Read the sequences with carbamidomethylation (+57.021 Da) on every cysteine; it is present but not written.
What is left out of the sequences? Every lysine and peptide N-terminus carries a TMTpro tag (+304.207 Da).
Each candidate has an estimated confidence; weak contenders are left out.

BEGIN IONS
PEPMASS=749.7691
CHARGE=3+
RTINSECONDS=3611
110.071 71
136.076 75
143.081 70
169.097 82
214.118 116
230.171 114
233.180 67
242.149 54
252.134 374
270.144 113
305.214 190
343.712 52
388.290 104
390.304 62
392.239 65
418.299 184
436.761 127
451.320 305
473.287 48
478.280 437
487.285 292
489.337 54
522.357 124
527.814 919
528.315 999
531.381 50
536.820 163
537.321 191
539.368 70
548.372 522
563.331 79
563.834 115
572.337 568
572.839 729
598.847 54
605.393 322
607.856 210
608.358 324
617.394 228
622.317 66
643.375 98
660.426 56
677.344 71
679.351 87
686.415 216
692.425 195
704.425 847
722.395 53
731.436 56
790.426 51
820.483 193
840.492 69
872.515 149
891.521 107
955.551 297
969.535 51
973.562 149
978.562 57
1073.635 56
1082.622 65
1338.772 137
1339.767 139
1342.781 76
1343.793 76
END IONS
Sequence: LAGASPATVAAAAAAGSGPK (prob. 99%)
Modifications: only the fixed ones | Formula: C86[13C]14H169N23[15N]4O30 | Calculated monoisotopic mass: 2246.2880 Da | Precursor error: -1.1 ppm | Matched intensity: 41% | Order not shown by the fragments: G3-A4, P6-A7, V9-A13, A15-G16
What each peak is: internal AAA 214.118, internal VAA 242.149, internal PAT-H2O 252.134, internal PAT 270.144, whole tag 305.214, a_1 390.304, b_1 418.299, y_1 451.320, b_2 489.337, y_2 548.372, y_3 605.393, b_4 617.394, b_5-H2O 686.415, y_4 692.425, b_5 704.425, y_5-H2O 731.436, y_6 820.483, b_7 872.515, y_7 891.521, b_8-H2O 955.551, b_8 973.562, b_13-H2O 1338.772, b_13-H2O isotope 1339.767

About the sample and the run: Taxon: Homo sapiens. Conditions of this sample: material: cells. Digestion protease: trypsin. For these spectra the fragmentation method was HCD.